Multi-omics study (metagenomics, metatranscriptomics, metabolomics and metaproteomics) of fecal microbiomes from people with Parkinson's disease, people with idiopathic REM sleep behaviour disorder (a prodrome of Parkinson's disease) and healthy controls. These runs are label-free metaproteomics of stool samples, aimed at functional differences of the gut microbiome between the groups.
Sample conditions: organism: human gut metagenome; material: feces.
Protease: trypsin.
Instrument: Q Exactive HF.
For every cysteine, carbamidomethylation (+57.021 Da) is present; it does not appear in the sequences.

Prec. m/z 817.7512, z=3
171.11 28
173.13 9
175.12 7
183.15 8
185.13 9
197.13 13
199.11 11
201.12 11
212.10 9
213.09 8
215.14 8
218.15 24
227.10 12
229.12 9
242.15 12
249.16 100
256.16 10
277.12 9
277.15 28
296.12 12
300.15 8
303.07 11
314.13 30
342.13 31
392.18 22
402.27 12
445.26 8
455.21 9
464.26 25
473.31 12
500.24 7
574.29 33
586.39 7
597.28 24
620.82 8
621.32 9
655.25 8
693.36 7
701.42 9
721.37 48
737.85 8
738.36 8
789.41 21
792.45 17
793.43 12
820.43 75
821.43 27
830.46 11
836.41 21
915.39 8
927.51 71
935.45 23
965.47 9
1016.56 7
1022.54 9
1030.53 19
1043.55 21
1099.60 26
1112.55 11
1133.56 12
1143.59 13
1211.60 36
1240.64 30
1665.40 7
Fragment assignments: y2 +AK (218.15) | y4 +AL (402.27) | y5 +A (473.31) | y6 +I (586.39) | y7 +D (701.42) | y8 +E (830.46) | y9 +P (927.51) | y9^2 (464.26) | y11 +TD (1143.59) | y12 +P (1240.64) | y12^2 (620.82) | y19^2 (1030.53) | b2 +YL (277.15) | b3 +D (392.18) | b8 (965.47) | b9 +F (1112.55) | b10 +V (1211.60) | y2-NH3 (201.12) | a2 (249.16) | int. PT-CO (171.11) | int. IA (185.13) | int. VP (197.13) | int. PT (199.11) | int. DP (213.09) | int. PE (227.10) | int. LD (229.12) | int. IAA (256.16) | int. EF (277.12) | int. PTD-H2O (296.12) | int. DIA (300.15) | int. PTD (314.13) | int. DPE (342.13) | int. PPLH (445.26) | int. PEDI (455.21) | int. PPLHE (574.29) | int. PEDIAA (597.28) | int. PTDPED (655.25) | int. PPLHEF (721.37) | y12^2 isotope (621.32)
Peptide: YLDPPLHEFVPTDPEDIAALAK
Estimated confidence: 0.99
Other possibilities: none
Elemental formula: C114H171N25O35
Theoretical neutral mass: 2450.2369 Da
Intensity explained: 68%
Bonds covered: 13 of 21
Observed mass: 2450.232 Da